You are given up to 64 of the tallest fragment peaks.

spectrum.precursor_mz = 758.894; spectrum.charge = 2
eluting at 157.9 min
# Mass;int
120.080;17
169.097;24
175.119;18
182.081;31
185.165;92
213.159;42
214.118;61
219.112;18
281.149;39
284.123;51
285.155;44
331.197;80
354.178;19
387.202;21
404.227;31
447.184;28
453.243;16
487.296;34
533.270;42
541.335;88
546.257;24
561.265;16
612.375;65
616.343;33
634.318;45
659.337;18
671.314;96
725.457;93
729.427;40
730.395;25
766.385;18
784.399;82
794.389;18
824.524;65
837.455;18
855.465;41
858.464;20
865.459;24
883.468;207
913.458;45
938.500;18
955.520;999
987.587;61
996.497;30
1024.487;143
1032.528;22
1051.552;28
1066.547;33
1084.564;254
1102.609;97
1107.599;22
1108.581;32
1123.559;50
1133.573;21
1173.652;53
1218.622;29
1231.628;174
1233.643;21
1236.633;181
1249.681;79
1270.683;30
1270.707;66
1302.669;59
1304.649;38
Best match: LVTEGFHVPAGQVY
Confidence in the match: confident, 99%
Mods: none
Theoretical neutral mass: 1515.7722 Da
Share of listed intensity explained: 22%
Cleavages seen: 7 of 13
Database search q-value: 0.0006
Fragment annotation:
| m/z | ion |
|---|---|
| 883.468 | b8 |
| 1236.633 | b12 |
| 185.165 | a2 |
| 784.399 | b7 |
| 634.318 | y6 |
| 285.155 | int(GQV) |
| 213.159 | b2 |
| 281.149 | y2 |
| 1108.581 | b11 |
| 182.081 | y1 |
| 1218.622 | b12-H2O |
| 1051.552 | b10 |
| 865.459 | b8-H2O |
| 354.178 | int(PAGQ) |
| 766.385 | b7-H2O |
| 120.080 | immonium F |
| 453.243 | int(PAGQV) |

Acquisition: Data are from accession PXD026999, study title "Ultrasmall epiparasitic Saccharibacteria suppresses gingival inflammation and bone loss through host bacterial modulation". The sample analysed here came from Schaalia odontolytica. Recorded for this sample: material: cell wall; medium: brain heart infusion (BHI) broth; time: 24 h growth; extract: mutanolysin-released cell wall proteins. Proteins were cut into peptides with trypsin. Spectra were acquired on Orbitrap Fusion.